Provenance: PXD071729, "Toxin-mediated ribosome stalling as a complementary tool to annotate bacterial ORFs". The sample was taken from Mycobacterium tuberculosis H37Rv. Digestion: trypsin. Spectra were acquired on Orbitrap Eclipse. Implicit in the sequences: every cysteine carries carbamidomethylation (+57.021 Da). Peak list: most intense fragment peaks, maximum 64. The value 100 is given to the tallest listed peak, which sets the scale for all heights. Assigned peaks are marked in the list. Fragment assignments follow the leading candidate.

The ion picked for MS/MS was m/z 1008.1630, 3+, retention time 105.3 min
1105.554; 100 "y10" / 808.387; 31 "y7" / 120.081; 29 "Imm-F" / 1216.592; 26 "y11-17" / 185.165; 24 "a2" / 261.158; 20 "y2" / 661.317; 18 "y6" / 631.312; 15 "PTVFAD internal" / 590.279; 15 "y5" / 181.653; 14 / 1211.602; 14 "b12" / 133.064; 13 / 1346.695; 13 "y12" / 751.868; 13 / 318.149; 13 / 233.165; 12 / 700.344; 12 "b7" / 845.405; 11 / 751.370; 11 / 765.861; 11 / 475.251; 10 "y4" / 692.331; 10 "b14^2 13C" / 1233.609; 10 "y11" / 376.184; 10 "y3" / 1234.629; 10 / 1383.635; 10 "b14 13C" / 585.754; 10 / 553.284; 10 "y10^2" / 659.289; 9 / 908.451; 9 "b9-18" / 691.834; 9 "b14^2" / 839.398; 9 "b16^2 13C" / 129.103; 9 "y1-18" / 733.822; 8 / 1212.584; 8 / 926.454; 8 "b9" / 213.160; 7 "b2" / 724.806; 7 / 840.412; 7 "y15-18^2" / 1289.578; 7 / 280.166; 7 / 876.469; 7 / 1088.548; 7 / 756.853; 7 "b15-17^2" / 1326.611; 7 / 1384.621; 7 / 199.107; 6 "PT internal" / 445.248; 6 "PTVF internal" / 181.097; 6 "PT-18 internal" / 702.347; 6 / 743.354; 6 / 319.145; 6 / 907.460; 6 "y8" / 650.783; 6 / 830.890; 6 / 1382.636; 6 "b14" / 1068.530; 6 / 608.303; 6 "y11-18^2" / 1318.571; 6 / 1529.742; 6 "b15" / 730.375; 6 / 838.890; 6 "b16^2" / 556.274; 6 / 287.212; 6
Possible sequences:
1) LVCGGGRPEGLDNGFFIQPTVFADVDNK, 99%
Chemical formula: C134H204N36O42S | Theoretical neutral mass: 3021.4655 Da | Error: +0.6 ppm | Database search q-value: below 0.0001 | Protein: Probable aldehyde dehydrogenase (Rv0223c, I6X8S7) | Species: Mycobacterium tuberculosis | Observed mass: 3021.467 Da | Residues whose order the peaks leave open: L1-V2, C3-R7, P8-E9, G10-D12, N13-G14, P19-T20, N27-K28